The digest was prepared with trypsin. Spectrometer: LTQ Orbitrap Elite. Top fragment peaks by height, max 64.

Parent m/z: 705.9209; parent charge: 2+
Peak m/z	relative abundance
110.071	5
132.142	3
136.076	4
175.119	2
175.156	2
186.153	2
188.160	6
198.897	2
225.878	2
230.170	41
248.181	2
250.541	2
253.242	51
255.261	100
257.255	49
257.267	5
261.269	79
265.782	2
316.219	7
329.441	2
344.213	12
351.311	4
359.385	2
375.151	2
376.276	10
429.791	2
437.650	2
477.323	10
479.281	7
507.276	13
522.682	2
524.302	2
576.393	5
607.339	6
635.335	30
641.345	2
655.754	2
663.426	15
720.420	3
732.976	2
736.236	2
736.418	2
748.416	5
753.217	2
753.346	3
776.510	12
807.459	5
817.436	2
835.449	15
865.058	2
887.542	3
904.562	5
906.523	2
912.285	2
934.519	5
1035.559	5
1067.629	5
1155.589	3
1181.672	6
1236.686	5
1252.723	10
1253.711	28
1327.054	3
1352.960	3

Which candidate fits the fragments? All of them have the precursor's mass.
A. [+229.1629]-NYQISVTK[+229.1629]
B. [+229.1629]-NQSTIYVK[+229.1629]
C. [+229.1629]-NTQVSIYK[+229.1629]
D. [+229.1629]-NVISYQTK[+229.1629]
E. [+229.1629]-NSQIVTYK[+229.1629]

Choose A, [+229.1629]-NYQISVTK[+229.1629].

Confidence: very strong
Peak assignments: {"immonium Y": 136.076, "tag ion": 230.170, "a1": 316.219, "b1": 344.213, "y1": 376.276, "y2": 477.323, "a2": 479.281, "b2": 507.276, "y3": 576.393, "a3": 607.339, "b3": 635.335, "y4": 663.426, "a4": 720.420, "b4": 748.416, "y5": 776.510, "a5": 807.459, "b5-H2O": 817.436, "b5": 835.449, "y6-NH3": 887.542, "y6": 904.562, "a6": 906.523, "b6": 934.519, "b7": 1035.559, "y7": 1067.629}